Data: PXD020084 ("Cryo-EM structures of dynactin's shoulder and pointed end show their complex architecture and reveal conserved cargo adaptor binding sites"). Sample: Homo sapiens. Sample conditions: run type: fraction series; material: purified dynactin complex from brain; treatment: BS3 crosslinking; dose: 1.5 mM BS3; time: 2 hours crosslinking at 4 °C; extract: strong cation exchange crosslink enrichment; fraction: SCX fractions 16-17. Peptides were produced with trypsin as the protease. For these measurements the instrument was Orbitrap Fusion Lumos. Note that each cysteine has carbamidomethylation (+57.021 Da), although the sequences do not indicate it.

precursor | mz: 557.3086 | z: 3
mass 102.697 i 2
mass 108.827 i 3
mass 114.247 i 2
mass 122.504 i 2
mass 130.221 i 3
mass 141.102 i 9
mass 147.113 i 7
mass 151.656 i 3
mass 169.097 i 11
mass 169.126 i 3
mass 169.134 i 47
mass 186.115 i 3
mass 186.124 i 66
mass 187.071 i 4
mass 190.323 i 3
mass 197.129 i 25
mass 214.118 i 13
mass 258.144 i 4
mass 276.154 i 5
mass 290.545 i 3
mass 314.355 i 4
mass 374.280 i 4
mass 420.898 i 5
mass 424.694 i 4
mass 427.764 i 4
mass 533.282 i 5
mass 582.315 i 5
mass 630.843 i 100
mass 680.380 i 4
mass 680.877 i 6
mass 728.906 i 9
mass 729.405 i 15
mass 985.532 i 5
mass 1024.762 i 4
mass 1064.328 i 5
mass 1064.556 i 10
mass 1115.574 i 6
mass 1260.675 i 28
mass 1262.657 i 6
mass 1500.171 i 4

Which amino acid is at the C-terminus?
K = lysine.

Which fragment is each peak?
147.113 [y1] | 276.154 [y2] | 1064.556 [y8] | 582.315 [y9^2] | 1260.675 [y10] | 630.843 [y10^2] | 680.380 [y11^2] | 728.906 [y12^2] | 214.118 [b2] | 258.144 [y2-H2O] | 186.124 [a2] | 169.134 [VP-CO internal] | 197.129 [VP internal] | 680.877 [y11^2 iso1]

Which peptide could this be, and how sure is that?
NVPVPVYCRPLVEK
Estimated confidence: 99%

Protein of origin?
C-Jun-amino-terminal kinase-interacting protein 3 (MAPK8IP3, Q9UPT6), residues 688 to 701.